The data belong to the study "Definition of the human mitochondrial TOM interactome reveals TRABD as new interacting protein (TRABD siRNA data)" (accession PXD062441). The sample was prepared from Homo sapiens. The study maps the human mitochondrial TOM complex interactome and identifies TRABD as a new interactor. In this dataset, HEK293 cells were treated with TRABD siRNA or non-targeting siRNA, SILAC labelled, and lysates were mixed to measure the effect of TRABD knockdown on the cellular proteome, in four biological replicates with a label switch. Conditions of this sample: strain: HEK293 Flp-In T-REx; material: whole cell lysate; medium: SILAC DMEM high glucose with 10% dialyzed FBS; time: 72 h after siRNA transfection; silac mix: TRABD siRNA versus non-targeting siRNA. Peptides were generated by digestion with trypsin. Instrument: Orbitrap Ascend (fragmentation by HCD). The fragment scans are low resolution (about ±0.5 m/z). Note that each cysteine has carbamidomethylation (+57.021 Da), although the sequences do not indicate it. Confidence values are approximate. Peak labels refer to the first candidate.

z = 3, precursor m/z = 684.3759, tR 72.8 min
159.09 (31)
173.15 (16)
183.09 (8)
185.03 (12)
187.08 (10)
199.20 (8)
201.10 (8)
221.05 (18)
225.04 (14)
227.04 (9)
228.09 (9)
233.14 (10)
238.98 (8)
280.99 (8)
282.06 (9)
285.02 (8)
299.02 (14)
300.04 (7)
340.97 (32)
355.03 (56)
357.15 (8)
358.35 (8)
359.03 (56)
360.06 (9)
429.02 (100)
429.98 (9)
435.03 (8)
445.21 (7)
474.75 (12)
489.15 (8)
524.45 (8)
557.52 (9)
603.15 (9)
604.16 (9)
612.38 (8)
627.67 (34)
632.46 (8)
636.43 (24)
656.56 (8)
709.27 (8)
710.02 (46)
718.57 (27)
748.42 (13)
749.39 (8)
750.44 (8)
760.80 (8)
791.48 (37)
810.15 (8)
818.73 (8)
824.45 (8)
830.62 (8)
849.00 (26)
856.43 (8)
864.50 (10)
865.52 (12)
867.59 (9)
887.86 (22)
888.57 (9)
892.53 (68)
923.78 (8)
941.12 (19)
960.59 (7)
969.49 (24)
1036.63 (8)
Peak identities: 185.03 y1+, 282.06 y2+, 636.43 y11++, 710.02 y12++, 791.48 y13++, 849.00 y14++, 892.53 y15++, 941.12 y16++, 969.49 y17++, 355.03 b4+, 632.46 b12++, 960.59 y17-H2O++, 474.75 b9-H2O++, 627.67 y16+++ or y11-H2O++
Best candidate: LGPSDYFGEIALLLNR[Label:13C(6)15N(4)]PR[Label:13C(6)15N(4)], firm, 99%
Modified residues: a heavy SILAC label on R16 and a heavy SILAC label on R18; Theoretical neutral mass: 2050.1114 Da; Intensity explained: 36%; Source protein: cAMP-dependent protein kinase type I-beta regulatory subunit (PRKAR1B, P31321); Protein positions: 318-335; Observed mass: 2050.106 Da